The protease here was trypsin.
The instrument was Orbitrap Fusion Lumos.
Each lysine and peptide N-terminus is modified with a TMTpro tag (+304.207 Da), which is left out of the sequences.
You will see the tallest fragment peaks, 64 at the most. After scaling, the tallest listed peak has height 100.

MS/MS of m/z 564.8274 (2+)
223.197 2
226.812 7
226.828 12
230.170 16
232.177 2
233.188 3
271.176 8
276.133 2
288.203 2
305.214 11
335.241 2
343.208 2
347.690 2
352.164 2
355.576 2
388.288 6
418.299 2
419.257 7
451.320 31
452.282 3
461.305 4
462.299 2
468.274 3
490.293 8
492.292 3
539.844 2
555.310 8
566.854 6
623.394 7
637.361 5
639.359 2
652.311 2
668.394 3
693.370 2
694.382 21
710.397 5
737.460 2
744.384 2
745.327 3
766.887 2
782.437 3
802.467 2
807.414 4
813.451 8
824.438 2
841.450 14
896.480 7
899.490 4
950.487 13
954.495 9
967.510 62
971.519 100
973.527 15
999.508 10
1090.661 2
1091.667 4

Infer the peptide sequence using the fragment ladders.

The neutral mass of the precursor (m/z 564.8274, 2+) is 1127.640 Da.

The y ladder begins at 19.018 (water plus a proton) and is read from the C-terminus:
y2 288.203: +269.185 = a gap, perhaps L/I + R
y4 492.292: +204.089 = a gap, perhaps F + G
y5 639.359: +147.067 = F
y6 710.397: +71.038 = A
Spacing between the final y ion and MH+: 418.25 = N with the terminal +304.21

b ions in order from the N-terminus, measured from a proton (1.007):
b1 419.257: +418.250 = N with the terminal +304.21
b2 490.293: +71.036 = A
b3 637.361: +147.068 = F
b4 694.382: +57.021 = G
b5 841.450: +147.068 = F
Gap from the last b ion to MH+ - H2O: 269.19 = a gap, perhaps L/I + R

Partial sequence: NAFGF<gap 269.185>.

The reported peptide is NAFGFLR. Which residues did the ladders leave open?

269.185 = LR (calculated 269.185)
Whole peptide: calculated 1127.641 Da, measured 1127.640.

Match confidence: 98%
Peak labels: 271.176 = y2-NH3; 288.203 = y2; 305.214 = whole tag; 419.257 = b1; 462.299 = a2; 490.293 = b2; 492.292 = y4; 637.361 = b3; 639.359 = y5; 693.370 = y6-NH3; 694.382 = b4; 710.397 = y6; 813.451 = a5; 841.450 = b5